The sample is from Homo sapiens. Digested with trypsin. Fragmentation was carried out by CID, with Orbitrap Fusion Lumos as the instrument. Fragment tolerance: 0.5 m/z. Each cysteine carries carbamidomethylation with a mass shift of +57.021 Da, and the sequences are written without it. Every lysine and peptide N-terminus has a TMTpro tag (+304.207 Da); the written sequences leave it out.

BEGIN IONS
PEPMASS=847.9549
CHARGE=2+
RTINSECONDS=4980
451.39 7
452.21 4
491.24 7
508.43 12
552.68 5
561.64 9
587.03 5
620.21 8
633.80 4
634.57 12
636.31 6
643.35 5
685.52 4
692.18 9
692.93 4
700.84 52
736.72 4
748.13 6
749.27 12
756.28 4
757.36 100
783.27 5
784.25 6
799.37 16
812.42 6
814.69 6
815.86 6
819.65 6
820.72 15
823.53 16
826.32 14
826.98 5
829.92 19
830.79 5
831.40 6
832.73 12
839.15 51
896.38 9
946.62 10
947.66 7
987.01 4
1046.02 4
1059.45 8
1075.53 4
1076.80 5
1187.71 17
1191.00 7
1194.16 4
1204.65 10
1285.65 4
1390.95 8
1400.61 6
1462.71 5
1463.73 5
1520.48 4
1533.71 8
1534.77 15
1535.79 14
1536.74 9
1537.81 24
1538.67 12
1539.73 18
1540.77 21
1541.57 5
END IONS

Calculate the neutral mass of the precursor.
In daltons, 1693.895, from (m/z − 1.00728) × 2.

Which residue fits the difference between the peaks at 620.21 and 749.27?
The difference is 129.06, which corresponds to glutamate (E), residue mass 129.04.

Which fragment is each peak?
ion	m/z
y1 +K	451.39
y2 +G	508.43
y3 +Q	636.31
y4 +Y	799.37
y5 +F	946.62
y6 +E	1075.53
y7 +E	1204.65
b1 +W	491.24
b2 +E	620.21
b3 +E	749.27
b4 +F	896.38
b5 +Y	1059.45
b6 or y7-NH3	1187.71
prec-H2O++	839.15
y5 isotope	947.66

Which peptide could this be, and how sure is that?
- WEEFYQGK [confident, 99%]